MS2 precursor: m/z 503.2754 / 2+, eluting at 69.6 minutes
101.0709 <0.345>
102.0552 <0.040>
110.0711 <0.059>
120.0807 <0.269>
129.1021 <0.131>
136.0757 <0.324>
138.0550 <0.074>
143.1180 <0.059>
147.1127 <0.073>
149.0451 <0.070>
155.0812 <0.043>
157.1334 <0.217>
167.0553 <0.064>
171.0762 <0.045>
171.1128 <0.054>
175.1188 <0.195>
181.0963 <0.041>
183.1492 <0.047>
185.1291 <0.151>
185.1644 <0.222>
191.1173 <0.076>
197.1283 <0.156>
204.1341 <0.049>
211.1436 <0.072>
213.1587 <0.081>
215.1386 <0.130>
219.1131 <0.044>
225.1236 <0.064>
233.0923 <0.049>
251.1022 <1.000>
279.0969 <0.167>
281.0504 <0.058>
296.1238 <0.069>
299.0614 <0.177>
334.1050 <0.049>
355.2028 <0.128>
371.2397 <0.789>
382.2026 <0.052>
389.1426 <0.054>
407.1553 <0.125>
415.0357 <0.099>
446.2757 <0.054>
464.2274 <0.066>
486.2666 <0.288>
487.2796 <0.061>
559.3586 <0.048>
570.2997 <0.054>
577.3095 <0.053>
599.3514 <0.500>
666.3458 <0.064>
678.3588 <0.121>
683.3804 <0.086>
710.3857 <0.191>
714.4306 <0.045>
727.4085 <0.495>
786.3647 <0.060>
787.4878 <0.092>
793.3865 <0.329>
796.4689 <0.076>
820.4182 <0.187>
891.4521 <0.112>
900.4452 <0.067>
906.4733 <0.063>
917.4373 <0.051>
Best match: VLDTLSMAR (90%)
Modifications: none; Elemental formula: C42H76N12O14S; Calculated monoisotopic mass: 1004.5325 Da; Precursor mass error: +3.8 ppm; Observed mass: 1004.536 Da
Identified fragments: y7 at 793.39, a2 at 185.16, y1 at 175.12, y6 at 678.36, b2 at 213.16, y4 at 464.23, y8 at 906.47, y5 at 577.31
Probably mixed in: DYQLDPVR (2+, m/z 503.25): b2 at 279.10, y3 at 371.24, b3 at 407.16, y4 at 486.27, y5 at 599.35, y6 at 727.41

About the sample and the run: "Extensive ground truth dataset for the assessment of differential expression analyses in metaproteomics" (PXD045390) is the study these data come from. FASP (pure cultures, matrix 1) or S-Trap (matrices 2, 3) lysis and tryptic digestion, C18 desalting; peptides mixed at defined ratios; 1 µg on 75 cm C18 nanoLC, 140 min gradient, Orbitrap Exploris 480 DDA top15. Digestion protease: trypsin. These are HCD spectra acquired on Orbitrap Exploris 480.